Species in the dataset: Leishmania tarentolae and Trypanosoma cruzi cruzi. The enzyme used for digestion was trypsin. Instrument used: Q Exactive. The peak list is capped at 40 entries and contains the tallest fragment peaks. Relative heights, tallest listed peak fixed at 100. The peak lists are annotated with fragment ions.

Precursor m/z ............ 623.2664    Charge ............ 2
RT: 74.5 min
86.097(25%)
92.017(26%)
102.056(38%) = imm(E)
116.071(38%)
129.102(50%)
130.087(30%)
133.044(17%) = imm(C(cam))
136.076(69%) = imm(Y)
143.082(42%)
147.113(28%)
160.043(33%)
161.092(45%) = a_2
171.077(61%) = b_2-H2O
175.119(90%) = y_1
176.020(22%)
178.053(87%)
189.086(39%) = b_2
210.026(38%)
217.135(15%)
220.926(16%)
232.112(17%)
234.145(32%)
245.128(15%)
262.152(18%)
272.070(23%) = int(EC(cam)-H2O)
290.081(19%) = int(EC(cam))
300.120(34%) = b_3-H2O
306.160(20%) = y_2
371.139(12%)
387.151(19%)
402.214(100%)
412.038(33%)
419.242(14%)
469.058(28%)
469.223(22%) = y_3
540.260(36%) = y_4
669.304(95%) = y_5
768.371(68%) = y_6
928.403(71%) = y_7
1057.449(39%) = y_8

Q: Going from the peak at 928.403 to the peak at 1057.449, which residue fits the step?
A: For a gap of 129.046, the match is glutamate (E), with residue mass 129.043.

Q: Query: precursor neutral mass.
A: Take the m/z, subtract 1.00728, multiply what remains by 2, and you get 1244.518 Da.

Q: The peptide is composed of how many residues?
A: Number of residues: 10.

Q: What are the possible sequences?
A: STEC(cam)VEAYMR (confident)

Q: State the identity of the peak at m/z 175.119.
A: The peak at m/z 175.119 belongs to y_1, i.e. the last residue (R), charge 1+.

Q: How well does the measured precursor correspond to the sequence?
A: By calculation the m/z is 623.2656, which means an error of +1.4 ppm.

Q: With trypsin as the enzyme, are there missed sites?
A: There are none.

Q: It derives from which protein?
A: Pentacotripeptide-repeat region of PRORP domain-containing protein (LtaPh_1616300, A0A640KE88, Leishmania tarentolae), residues 365 to 374.